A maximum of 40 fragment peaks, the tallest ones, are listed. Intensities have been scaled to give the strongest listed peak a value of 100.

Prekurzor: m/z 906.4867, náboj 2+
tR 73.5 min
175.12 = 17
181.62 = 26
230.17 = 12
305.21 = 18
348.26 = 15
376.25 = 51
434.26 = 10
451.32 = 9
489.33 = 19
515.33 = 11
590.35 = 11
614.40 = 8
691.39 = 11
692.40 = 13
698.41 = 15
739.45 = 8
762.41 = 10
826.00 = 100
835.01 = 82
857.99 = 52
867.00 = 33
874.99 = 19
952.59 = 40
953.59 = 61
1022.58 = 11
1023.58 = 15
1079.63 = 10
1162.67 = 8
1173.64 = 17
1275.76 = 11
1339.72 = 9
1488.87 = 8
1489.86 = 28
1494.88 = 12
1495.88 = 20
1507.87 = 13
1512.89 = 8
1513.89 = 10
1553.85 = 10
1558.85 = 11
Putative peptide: (+304.21)-ALM(+15.99)GS(+79.97)PQLVAAVVR (likely, 70%) or other (long shot, 30%)
Labelled peaks:
175.12 = 17 (y1)
181.62 = 26 (unknown)
230.17 = 12 (unknown)
305.21 = 18 (cleaved tag)
348.26 = 15 (a1)
376.25 = 51 (b1)
434.26 = 10 (unknown)
451.32 = 9 (unknown)
489.33 = 19 (b2)
515.33 = 11 (y5)
590.35 = 11 (unknown)
614.40 = 8 (y6)
691.39 = 11 (unknown)
692.40 = 13 (unknown)
698.41 = 15 (unknown)
739.45 = 8 (unknown)
762.41 = 10 (b5-H3PO4)
826.00 = 100 (unknown)
835.01 = 82 (unknown)
857.99 = 52 (unknown)
867.00 = 33 (unknown)
874.99 = 19 (unknown)
952.59 = 40 (y9)
953.59 = 61 (unknown)
1022.58 = 11 (unknown)
1023.58 = 15 (unknown)
1079.63 = 10 (unknown)
1162.67 = 8 (unknown)
1173.64 = 17 (unknown)
1275.76 = 11 (unknown)
1339.72 = 9 (unknown)
1488.87 = 8 (unknown)
1489.86 = 28 (unknown)
1494.88 = 12 (unknown)
1495.88 = 20 (unknown)
1507.87 = 13 (unknown)
1512.89 = 8 (unknown)
1513.89 = 10 (unknown)
1553.85 = 10 (unknown)
1558.85 = 11 (unknown)

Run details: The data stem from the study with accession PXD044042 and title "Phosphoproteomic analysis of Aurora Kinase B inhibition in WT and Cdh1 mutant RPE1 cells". The biological source of the sample is Homo sapiens. The sample: strain: RPE1; material: cells; tmt mix: wild type and Cdh1 mutant, barasertib and untreated. Proteolysis: trypsin. Fragmentation by HCD; spectra measured on Orbitrap Eclipse.